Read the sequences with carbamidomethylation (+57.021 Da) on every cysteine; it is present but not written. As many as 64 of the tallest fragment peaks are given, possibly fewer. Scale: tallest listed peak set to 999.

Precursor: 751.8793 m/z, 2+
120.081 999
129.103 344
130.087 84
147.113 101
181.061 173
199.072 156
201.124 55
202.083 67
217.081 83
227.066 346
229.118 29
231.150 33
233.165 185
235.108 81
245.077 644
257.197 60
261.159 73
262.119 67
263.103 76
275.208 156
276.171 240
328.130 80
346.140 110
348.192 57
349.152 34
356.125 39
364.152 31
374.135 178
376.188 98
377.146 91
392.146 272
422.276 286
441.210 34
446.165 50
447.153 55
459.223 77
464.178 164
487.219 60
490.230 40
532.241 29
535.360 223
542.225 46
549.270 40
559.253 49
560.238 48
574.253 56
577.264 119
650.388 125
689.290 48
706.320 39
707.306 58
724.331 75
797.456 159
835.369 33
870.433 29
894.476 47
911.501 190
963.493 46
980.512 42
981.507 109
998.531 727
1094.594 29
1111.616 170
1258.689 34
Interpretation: EDFLSNFDIFKK, 99%
Mods: none
Calculated mass: 1501.7453 Da
Precursor error: -0.8 ppm
Share of listed intensity explained: 83%
Protein match: Sodium-coupled monocarboxylate transporter 1 (SLC5A8, Q8N695)
Location: 559-570
Organism: Homo sapiens
Residues whose order the peaks leave open: E1-D2
Labelled peaks: 120.081 immonium F; 998.531 y8; 245.077 b2; 227.066 b2-H2O; 129.103 y1-H2O; 422.276 y3; 392.146 b3; 276.171 internal FK; 535.360 y4; 911.501 y7; 233.165 internal FL-CO; 374.135 b3-H2O; 1111.616 y9; 464.178 internal SNFD; 797.456 y6; 275.208 y2; 650.388 y5; 981.507 y8-NH3; 147.113 y1; 376.188 internal DFL; 377.146 internal NFD; 130.087 y1-NH3; 217.081 a2; 235.108 internal DF-CO; 263.103 internal DF; 261.159 internal FL; 202.083 internal SN; 262.119 internal NF; 487.219 b4-H2O; 257.197 y2-H2O; 348.192 internal FLS; 574.253 b5-H2O; 201.124 internal LS; 894.476 y7-NH3; 980.512 y8-H2O; 490.230 internal NFDI; 1258.689 y10; 349.152 internal SNF; 835.369 b7-H2O; 364.152 a3; 229.118 internal DI; 1094.594 y9-NH3

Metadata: Source species: Homo sapiens. The sample was digested using trypsin. Frag. method: HCD.